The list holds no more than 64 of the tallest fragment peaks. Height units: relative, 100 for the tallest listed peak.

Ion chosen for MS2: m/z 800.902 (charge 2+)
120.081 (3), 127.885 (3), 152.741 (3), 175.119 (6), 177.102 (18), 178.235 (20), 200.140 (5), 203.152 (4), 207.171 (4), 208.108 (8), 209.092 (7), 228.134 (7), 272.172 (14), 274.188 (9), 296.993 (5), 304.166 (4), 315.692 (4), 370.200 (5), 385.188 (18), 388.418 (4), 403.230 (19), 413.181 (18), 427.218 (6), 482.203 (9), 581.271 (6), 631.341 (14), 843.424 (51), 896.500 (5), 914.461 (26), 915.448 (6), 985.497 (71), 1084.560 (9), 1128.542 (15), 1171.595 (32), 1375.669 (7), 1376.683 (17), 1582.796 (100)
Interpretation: QPGFSVAAPDLDEVR
Est. probability: 99%
Modified residues: none | Molecular formula: C70H109N19O24 | Calculated mass: 1599.7893 Da | Backbone bonds with an ion: 9 of 14 | Protein: ADP-ribosylation factor GTPase-activating protein 3 (LOC113500324, A0A7E5W8B3) | Position in protein: 447-461 | Precursor neutral mass: 1599.789 Da | Residues whose order the peaks leave open: Q1-F4, P9-D10, L11-D12
Assigned peaks:
| m/z | ion |
|---|---|
| 175.119 | y1 |
| 274.188 | y2 |
| 403.230 | y3 |
| 631.341 | y5 |
| 843.424 | y7 |
| 914.461 | y8 |
| 985.497 | y9 |
| 1084.560 | y10 |
| 1171.595 | y11 |
| 208.108 | b2-H2O |
| 209.092 | b2-NH3 |
| 413.181 | b4-NH3 |
| 120.081 | immonium F |

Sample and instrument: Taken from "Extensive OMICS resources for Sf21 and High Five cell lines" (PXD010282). The study's record names Spodoptera frugiperda and Trichoplusia ni. Digest: trypsin. The peak lists were processed by MaxQuant, which moves fragments of known charge to their 1+ m/z.